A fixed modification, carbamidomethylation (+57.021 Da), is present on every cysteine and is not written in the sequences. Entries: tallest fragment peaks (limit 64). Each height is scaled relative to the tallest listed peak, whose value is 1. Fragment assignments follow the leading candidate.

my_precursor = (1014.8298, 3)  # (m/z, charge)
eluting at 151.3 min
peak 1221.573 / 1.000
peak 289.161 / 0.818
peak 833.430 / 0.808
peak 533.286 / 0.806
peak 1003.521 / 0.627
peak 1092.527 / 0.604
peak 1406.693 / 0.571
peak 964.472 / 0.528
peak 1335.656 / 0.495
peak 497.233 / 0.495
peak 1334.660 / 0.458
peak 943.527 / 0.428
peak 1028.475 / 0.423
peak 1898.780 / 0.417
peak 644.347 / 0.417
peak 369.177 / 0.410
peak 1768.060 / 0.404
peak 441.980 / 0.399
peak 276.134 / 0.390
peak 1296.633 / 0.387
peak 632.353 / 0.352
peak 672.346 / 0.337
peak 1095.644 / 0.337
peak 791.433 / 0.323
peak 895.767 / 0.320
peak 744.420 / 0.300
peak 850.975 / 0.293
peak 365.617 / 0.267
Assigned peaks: 276.134 [b3], 289.161 [y3], 369.177 [int PEAA], 497.233 [int PEAAQ], 533.286 [y5], 632.353 [y6], 833.430 [y8], 964.472 [y9], 1028.475 [b9], 1092.527 [y10], 1221.573 [y11], 1334.660 [y12], 1335.656 [y12 M+1]
Top hit: GFAFVEYDVPEAAQLALEQMNSVMLGGR [highly likely, 90%]
Theoretical neutral mass: 3041.4627 Da; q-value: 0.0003; Protein's organism: Sparus aurata; Neutral mass: 3041.468 Da; Order not fixed by the main ion series: G1-A3, F4-V9, P10-A16, N21-S22, M24-L25, G26-R28

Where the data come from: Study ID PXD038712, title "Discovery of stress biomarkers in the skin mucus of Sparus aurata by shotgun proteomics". Material from Sparus aurata was analysed. Recorded for this sample: material: skin mucus; treatment: hypoxia. The protease here was trypsin. Analysis was carried out on Q Exactive.